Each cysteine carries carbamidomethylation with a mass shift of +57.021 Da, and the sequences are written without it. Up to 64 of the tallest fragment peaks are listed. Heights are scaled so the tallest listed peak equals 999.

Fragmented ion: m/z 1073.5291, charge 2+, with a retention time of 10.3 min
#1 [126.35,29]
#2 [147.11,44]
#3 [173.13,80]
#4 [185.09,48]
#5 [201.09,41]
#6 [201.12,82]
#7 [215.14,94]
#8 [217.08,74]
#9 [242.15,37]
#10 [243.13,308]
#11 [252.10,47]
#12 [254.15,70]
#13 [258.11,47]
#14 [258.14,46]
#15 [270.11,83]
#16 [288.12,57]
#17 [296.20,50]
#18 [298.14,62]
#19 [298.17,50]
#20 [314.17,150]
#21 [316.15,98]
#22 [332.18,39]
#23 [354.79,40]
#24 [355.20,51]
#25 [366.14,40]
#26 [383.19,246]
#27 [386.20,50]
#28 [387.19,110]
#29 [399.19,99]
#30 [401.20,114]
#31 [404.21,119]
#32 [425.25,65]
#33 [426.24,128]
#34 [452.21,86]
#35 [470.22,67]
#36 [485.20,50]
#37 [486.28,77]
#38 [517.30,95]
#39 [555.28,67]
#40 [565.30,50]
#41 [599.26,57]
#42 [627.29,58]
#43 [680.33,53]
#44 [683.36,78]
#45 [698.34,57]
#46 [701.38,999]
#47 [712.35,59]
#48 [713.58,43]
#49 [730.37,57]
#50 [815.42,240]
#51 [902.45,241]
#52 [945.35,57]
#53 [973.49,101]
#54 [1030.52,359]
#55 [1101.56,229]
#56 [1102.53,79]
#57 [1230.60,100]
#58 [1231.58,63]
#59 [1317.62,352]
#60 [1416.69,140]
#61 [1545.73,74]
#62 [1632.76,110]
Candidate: IEASLSEVSEAGASNPSLQEK
Certainty: secure, 99%
Monoisotopic mass: 2145.0437 Da; Mass error: -0.0 ppm; Intensity explained: 79%; Bonds covered: 17 of 20; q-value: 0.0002; Order not shown by the fragments: I1-E2, P16-S17, Q19-E20
Fragment ions: 147.11 -> y1 | 173.13 -> internal SL-28 | 185.09 -> internal PS | 201.09 -> internal EA | 201.12 -> internal SL | 215.14 -> a2 | 217.08 -> internal SE | 243.13 -> b2 | 258.11 -> internal QE | 258.14 -> y2-18 | 288.12 -> internal EAS | 298.14 -> internal SEV-18 | 298.17 -> internal PSL | 314.17 -> b3 | 316.15 -> internal SEV | 383.19 -> b4-18 | 386.20 -> y3-18 | 387.19 -> y3-17 | 401.20 -> b4 | 404.21 -> y3 | 426.24 -> internal PSLQ | 517.30 -> y4 | 555.28 -> internal PSLQE | 683.36 -> y6-18 | 701.38 -> y6 | 712.35 -> b7-18 | 730.37 -> b7 | 815.42 -> y7 | 902.45 -> y8 | 973.49 -> y9 | 1030.52 -> y10 | 1101.56 -> y11 | 1230.60 -> y12 | 1317.62 -> y13 | 1416.69 -> y14 | 1545.73 -> y15 | 1632.76 -> y16

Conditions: Enzyme: trypsin. Note that the instrument was Orbitrap Fusion Lumos.